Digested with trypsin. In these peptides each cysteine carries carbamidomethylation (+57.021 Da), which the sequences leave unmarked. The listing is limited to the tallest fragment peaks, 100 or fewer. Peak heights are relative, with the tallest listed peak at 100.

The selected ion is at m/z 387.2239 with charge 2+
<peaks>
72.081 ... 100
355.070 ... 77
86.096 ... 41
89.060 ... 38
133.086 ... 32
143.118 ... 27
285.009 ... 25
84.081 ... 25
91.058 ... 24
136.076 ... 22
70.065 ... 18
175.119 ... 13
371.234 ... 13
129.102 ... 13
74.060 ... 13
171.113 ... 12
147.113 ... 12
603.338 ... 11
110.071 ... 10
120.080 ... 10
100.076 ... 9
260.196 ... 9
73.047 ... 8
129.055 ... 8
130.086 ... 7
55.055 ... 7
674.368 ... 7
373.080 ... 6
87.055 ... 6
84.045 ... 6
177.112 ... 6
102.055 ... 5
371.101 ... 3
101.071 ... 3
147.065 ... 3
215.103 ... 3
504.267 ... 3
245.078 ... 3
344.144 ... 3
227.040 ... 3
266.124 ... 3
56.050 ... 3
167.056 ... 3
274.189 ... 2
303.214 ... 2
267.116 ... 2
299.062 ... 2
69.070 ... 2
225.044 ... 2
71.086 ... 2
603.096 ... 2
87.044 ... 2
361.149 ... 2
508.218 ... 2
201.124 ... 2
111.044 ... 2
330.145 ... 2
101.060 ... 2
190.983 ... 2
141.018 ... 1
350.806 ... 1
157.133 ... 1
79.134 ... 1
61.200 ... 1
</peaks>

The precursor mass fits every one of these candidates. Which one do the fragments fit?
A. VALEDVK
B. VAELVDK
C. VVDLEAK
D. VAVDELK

Final answer: D, VAVDELK. Ion types: b and y; matched: 4 for A, 4 for B, 2 for C and 6 for D.

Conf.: very likely
Fragment annotation:
147.113  y1+ +K
260.196  y2+ +L
504.267  y4+ +DE
603.338  y5+ +V
674.368  y6+ +A
171.113  b2+ +VA
129.102  y1-H2O+
130.086  y1-NH3+
143.118  a2+
344.144  internal VDE
72.081  imm. V
84.045  imm. E-H2O
84.081  imm. K-NH3
86.096  imm. L/I
102.055  imm. E